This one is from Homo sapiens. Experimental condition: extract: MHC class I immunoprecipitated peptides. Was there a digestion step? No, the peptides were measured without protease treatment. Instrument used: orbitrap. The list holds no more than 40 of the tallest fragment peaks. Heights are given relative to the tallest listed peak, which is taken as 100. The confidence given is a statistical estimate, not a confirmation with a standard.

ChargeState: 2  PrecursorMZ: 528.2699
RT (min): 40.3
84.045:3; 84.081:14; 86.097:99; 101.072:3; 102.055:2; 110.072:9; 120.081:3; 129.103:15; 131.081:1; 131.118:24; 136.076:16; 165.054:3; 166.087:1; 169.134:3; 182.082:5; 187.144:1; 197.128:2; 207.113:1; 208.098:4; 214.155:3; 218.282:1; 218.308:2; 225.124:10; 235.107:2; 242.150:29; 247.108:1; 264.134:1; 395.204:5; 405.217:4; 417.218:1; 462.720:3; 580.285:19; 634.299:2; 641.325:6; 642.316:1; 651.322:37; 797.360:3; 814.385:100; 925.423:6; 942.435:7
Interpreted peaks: y7 = 814.385 | L/I immonium = 86.097 | y6 = 651.322 | b2 = 242.150 | y5 = 580.285 | Y immonium = 136.076 | b2-NH3 = 225.124 | y8 = 942.435 | y8-NH3 = 925.423 | y3 = 395.204 | y1 = 182.082 | b3 = 405.217 | Q immonium = 101.072 | Q-NH3 immonium = 84.045 | y7-NH3 = 797.360 | a2 = 214.155 | internal YA = 235.107 | y6-NH3 = 634.299 | internal YA-CO = 207.113
Leading candidate: IQYAGQGRY
Certainty: 0.99
Modifications: none
Chemical formula: C47H70N14O14
Theoretical neutral mass: 1054.5196 Da
Mass error: +5.4 ppm
Cleavages seen: 6 of 8
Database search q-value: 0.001
Organism: Homo sapiens
Measured neutral mass: 1054.525 Da